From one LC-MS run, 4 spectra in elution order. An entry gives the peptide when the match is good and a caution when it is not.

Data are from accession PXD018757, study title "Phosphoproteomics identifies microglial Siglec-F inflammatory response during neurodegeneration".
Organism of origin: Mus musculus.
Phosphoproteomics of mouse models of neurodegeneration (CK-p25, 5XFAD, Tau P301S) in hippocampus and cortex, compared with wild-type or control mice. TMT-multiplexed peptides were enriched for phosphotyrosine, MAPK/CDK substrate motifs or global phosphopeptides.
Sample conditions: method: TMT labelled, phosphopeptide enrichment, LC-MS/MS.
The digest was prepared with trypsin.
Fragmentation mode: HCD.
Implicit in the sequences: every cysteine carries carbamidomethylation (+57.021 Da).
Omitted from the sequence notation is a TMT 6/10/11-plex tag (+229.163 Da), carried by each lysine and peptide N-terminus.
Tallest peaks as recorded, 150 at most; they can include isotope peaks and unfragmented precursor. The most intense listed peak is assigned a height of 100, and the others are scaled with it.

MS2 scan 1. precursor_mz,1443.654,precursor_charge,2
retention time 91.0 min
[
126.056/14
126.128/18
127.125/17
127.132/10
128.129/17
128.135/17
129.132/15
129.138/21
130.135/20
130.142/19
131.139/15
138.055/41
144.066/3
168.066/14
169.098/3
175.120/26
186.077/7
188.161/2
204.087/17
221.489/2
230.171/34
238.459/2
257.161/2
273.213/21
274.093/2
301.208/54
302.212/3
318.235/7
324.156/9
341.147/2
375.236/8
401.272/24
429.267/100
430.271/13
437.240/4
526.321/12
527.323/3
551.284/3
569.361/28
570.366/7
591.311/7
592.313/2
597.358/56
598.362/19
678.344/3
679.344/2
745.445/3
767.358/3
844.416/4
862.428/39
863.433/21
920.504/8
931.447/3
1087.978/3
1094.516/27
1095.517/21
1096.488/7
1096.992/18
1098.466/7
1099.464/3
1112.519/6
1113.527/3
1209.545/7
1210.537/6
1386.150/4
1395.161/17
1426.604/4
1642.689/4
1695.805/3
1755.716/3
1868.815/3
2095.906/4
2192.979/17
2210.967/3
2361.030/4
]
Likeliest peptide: AQPAPPELNSESEDYS[Phospho]PSSSETVR
ID confidence: highly likely
Next best: nothing close
Explained intensity: 79% | Source protein: Serine/threonine-protein kinase DCLK1 (Dclk1, Q9JLM8) | Stretches of unproven order: P5-E7, L8-S16, P17-S18, S20-E21, T22-V23
Annotated peaks: tag reporter at 126.128, tag reporter at 127.125, tag reporter at 127.132, tag reporter at 128.129, tag reporter at 128.135, tag reporter at 129.132, tag reporter at 129.138, tag reporter at 130.135, tag reporter at 130.142, tag reporter at 131.139, internal PA at 169.098, y(1) at 175.120, cleaved tag at 230.171, y(2)-NH3 at 257.161, a(1) at 273.213, b(1) at 301.208, b(1) isotope at 302.212, internal PPE at 324.156, y(3) at 375.236, a(2) at 401.272, b(2) at 429.267, b(2) isotope at 430.271, internal PPEL at 437.240, b(3) at 526.321, b(3) isotope at 527.323, internal PPELN at 551.284, a(4) at 569.361, a(4) isotope at 570.366, y(5) at 591.311, y(5) isotope at 592.313, b(4) at 597.358, b(4) isotope at 598.362, y(6) at 678.344, y(6) isotope at 679.344, y(8)-H2O at 844.416, y(8) at 862.428, y(8) isotope at 863.433, b(7) at 920.504, y(9)-H3PO4 at 931.447, y(10)-H3PO4 at 1094.516, y(10)-H3PO4 isotope at 1095.517, y(20)-H3PO4^2+ at 1096.488, y(20)-H3PO4^2+ isotope at 1096.992, y(11)-H3PO4 at 1209.545, y(17)-H3PO4 at 1868.815

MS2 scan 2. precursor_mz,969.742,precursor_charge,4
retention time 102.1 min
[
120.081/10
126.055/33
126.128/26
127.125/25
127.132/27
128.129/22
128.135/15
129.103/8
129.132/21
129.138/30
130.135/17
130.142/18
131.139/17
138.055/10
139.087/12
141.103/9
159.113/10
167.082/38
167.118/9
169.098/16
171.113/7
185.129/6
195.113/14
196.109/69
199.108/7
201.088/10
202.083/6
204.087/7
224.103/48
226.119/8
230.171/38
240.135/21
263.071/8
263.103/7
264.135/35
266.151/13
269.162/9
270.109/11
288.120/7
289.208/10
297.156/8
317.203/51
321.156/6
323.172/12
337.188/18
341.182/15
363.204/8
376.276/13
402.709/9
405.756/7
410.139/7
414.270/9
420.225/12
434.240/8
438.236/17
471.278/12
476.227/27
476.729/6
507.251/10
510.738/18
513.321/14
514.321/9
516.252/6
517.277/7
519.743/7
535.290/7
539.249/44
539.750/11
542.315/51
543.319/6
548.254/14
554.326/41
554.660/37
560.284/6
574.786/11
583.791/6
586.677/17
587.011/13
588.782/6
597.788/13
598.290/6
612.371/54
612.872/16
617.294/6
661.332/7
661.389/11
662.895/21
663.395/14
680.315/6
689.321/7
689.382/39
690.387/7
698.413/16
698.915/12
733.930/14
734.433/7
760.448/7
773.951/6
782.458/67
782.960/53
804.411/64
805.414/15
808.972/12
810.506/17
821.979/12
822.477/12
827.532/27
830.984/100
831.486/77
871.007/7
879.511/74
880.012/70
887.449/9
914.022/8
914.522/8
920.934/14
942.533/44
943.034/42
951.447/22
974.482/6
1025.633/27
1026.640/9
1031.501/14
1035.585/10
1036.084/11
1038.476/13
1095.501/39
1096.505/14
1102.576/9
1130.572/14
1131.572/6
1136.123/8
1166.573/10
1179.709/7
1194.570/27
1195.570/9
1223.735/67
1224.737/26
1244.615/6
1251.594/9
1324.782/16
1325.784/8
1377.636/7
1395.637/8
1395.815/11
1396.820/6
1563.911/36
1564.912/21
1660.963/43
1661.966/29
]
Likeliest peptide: SPGAFDM[Oxidation]SGVGGSLAESVGS[Phospho]PPPAATPTPTPPTRK
ID confidence: almost certain
Next best: nothing close
Explained intensity: 78% | Source protein: Epsin-1 (Epn1, Q80VP1) | Stretches of unproven order: P2-G3, G12-S13, L14-S20, P27-T28, P29-T30, P31-R34
Annotated peaks: F immonium at 120.081, tag reporter at 126.128, tag reporter at 127.125, tag reporter at 127.132, tag reporter at 128.129, tag reporter at 128.135, tag reporter at 129.132, tag reporter at 129.138, tag reporter at 130.135, tag reporter at 130.142, tag reporter at 131.139, internal PA-CO at 141.103, internal PP-CO at 167.118, internal PA at 169.098, internal TP-CO at 171.113, internal LA at 185.129, internal PP at 195.113, internal TP at 199.108, internal AE at 201.088, internal GGS at 202.083, internal PGA at 226.119, cleaved tag at 230.171, internal PAA at 240.135, internal DM[Oxidation] at 263.071, internal FD at 263.103, internal PPA at 266.151, internal AES-H2O at 270.109, internal AES at 288.120, a(1) at 289.208, b(1) at 317.203, internal PPAA at 337.188, internal PAAT at 341.182, internal PPPA at 363.204, y(1) at 376.276, y(5)-NH3^2+ at 405.756, internal FDM[Oxidation] at 410.139, y(5)^2+ at 414.270, internal PPPAA at 434.240, internal PPAAT at 438.236, b(3) at 471.278, y(7)^2+ at 513.321, a(4) at 514.321, internal PPPAAT at 535.290, b(4) at 542.315, b(4) isotope at 543.319, y(14)^3+ at 554.326, y(14)^3+ isotope at 554.660, y(15)^3+ at 586.677, y(15)^3+ isotope at 587.011, y(9)^2+ at 612.371, y(9)^2+ isotope at 612.872, a(5) at 661.389, y(10)^2+ at 662.895, y(10)^2+ isotope at 663.395, b(5) at 689.382, b(5) isotope at 690.387, y(11)^2+ at 698.413, y(11)^2+ isotope at 698.915, y(12)^2+ at 733.930, y(12)^2+ isotope at 734.433, y(13)-NH3^2+ at 773.951, y(13)^2+ at 782.458, y(13)^2+ isotope at 782.960, b(6) at 804.411, b(6) isotope at 805.414, y(5)-NH3 at 810.506, y(14)-H2O^2+ at 821.979, y(14)-H2O^2+ isotope at 822.477, y(5) at 827.532, y(14)^2+ at 830.984, y(14)^2+ isotope at 831.486, y(15)^2+ at 879.511, y(15)^2+ isotope at 880.012, b(7)-CH4SO at 887.449, y(16)-H3PO4^2+ at 914.022, y(16)-H3PO4^2+ isotope at 914.522, y(17)-H3PO4^2+ at 942.533, y(17)-H3PO4^2+ isotope at 943.034, b(7) at 951.447, b(8)-CH4SO at 974.482, y(7) at 1025.633, y(7) isotope at 1026.640, b(9)-CH4SO at 1031.501, y(19)-H3PO4^2+ at 1035.585, y(19)-H3PO4^2+ isotope at 1036.084, b(8) at 1038.476, b(9) at 1095.501, b(9) isotope at 1096.505, b(10)-CH4SO at 1130.572, b(10)-CH4SO isotope at 1131.572, a(10) at 1166.573, b(10) at 1194.570, b(10) isotope at 1195.570, y(9) at 1223.735, y(9) isotope at 1224.737, b(12)-CH4SO at 1244.615, b(11) at 1251.594, y(10) at 1324.782, y(10) isotope at 1325.784, b(13)-H2O at 1377.636, b(13) at 1395.637, y(11) at 1395.815, y(11) isotope at 1396.820, y(13) at 1563.911, y(13) isotope at 1564.912, y(14) at 1660.963, y(14) isotope at 1661.966

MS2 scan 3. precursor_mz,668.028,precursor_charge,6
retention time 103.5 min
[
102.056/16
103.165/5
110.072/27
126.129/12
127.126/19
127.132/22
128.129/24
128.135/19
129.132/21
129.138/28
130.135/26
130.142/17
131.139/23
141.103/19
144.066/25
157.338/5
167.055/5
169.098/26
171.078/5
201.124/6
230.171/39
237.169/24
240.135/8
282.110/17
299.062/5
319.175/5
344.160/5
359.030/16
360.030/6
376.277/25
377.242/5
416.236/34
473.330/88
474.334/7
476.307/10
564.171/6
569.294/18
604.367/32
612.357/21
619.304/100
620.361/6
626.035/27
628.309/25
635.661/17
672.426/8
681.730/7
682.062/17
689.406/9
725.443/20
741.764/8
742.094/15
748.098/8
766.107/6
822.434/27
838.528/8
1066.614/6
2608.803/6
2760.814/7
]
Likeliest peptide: ADPVLLNNHSNLKPAPTVPAAPSS[Phospho]PDATSEPK
ID confidence: less likely
Next best: ADPVLLNNHS[Phospho]NLKPAPTVPAAPSSPDATSEPK [less likely]; ADPVLLNNHSNLKPAPTVPAAPSSPDAT[Phospho]SEPK [less likely]; ADPVLLNNHSNLKPAPTVPAAPS[Phospho]SPDATSEPK [less likely]
Annotated peaks (top candidate): E immonium at 102.056, H immonium at 110.072, tag reporter at 126.129, tag reporter at 127.126, tag reporter at 127.132, tag reporter at 128.129, tag reporter at 128.135, tag reporter at 129.132, tag reporter at 129.138, tag reporter at 130.135, tag reporter at 130.142, tag reporter at 131.139, cleaved tag at 230.171, y(2)^2+ at 237.169, internal PAA at 240.135, y(1) at 376.277, b(2) at 416.236, y(2) at 473.330, y(2) isotope at 474.334, internal PSS[Phospho]PD at 564.171, b(4) at 612.357, internal SNLK at 672.426, b(15)^3+ at 681.730, b(15)^3+ isotope at 682.062, y(4) at 689.406, b(5) at 725.443, b(6) at 838.528, b(8) at 1066.614

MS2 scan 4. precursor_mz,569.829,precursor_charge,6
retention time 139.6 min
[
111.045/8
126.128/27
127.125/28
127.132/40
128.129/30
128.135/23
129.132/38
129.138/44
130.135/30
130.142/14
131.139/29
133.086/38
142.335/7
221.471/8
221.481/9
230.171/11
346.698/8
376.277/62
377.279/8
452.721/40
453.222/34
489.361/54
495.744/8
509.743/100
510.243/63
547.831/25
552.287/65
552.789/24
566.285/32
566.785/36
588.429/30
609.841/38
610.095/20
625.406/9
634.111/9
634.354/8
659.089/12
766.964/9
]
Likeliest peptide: SSNRDDNLPLTEAVRPKT[Phospho]PPVVIK
ID confidence: more likely than not
Next best: SSNRDDNLPLT[Phospho]EAVRPKTPPVVIK [less likely]
Source protein: Synapse-associated protein 1 (Syap1, Q9D5V6)
Annotated peaks (top candidate): tag reporter at 126.128, tag reporter at 127.125, tag reporter at 127.132, tag reporter at 128.129, tag reporter at 128.135, tag reporter at 129.132, tag reporter at 129.138, tag reporter at 130.135, tag reporter at 130.142, tag reporter at 131.139, cleaved tag at 230.171, y(1) at 376.277, y(1) isotope at 377.279, b(6)^2+ at 452.721, b(6)^2+ isotope at 453.222, y(2) at 489.361, b(7)^2+ at 509.743, b(7)^2+ isotope at 510.243, b(8)^2+ at 566.285, b(8)^2+ isotope at 566.785, y(3) at 588.429